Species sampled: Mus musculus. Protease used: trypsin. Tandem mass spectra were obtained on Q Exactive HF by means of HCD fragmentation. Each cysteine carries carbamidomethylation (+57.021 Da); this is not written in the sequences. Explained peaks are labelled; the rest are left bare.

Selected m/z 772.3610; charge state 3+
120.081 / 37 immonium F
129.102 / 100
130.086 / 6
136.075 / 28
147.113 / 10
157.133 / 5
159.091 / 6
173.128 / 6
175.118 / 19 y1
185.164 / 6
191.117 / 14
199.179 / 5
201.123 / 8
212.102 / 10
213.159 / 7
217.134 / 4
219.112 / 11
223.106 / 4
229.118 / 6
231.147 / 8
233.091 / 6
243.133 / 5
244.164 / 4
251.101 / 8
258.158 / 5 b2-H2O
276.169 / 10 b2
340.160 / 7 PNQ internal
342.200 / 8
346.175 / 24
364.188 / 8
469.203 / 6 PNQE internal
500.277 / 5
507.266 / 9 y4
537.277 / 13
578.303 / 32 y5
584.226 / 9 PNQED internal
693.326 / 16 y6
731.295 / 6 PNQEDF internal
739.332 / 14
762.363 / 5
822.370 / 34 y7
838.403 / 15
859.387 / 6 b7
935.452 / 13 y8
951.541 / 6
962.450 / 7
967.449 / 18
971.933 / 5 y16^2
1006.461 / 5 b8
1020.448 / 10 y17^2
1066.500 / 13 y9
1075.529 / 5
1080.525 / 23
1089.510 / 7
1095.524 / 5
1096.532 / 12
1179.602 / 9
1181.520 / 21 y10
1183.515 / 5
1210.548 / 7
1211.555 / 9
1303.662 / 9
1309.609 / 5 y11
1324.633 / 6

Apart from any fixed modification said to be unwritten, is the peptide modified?
No, there is none to report.

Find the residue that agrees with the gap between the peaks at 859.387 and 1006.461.
Between the peaks lies a gap of 147.074, matching phenylalanine (F), for which the residue mass is 147.068.

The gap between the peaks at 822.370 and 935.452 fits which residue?
Taking the difference yields 113.082, in agreement with leucine or isoleucine (L/I), residue mass 113.084.

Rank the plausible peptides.
KFPNQEDFKDMIEDAGFQR
Probability correct: 0.99

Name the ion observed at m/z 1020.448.
The peak at m/z 1020.448 is assigned to y17^2, which represents the last 17 residues (PNQEDFKDMIEDAGFQR), charge 2+.

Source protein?
2-methoxy-6-polyprenyl-1,4-benzoquinol methylase, mitochondrial (Coq5, Q9CXI0), residues 290 to 308.